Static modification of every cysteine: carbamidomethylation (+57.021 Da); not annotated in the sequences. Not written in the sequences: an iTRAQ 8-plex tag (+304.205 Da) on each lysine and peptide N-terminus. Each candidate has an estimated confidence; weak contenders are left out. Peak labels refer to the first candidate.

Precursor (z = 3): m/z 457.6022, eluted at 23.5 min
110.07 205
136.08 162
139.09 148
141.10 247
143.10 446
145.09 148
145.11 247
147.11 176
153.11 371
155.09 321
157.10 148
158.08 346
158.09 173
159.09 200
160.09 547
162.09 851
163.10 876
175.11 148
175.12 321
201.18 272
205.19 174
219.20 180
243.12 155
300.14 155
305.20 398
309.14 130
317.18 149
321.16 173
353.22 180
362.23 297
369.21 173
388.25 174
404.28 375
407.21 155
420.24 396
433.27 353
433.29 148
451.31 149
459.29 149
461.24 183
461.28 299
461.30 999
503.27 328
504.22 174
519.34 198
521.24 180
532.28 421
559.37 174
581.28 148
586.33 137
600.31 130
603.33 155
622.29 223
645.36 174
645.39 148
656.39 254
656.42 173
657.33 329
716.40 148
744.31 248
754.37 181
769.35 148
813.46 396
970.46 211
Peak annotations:
m/z 461.24: y4
m/z 532.28: y5 +A
m/z 645.36: y6 +L
m/z 716.40: y7 +A
m/z 813.46: y8 +P
m/z 404.28: b1 +V
m/z 461.30: b2 +G
m/z 158.09: y1-NH3
Likeliest peptide: VGPPALAAQSR [secure, 99%]
Modifications: only the fixed ones | Chemical formula: C53[13C]7H103N18[15N]O17 | Calculated monoisotopic mass: 1369.7985 Da | Precursor error: -10.0 ppm | Matched intensity: 17% | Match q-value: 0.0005 | Protein: Papilin, proteoglycan like sulfated glycoprotein (PAPLN, A0ABI7ZKJ8) | Location: 1309-1319 | Taxon: Felis catus | Precursor neutral mass: 1369.785 Da | Order not fixed by the main ion series: A8-R11

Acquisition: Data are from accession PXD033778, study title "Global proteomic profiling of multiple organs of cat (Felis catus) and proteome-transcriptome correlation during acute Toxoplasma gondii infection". Source species: Felis catus. Digestion of the proteins employed trypsin. Mass spectrometer: TripleTOF 5600.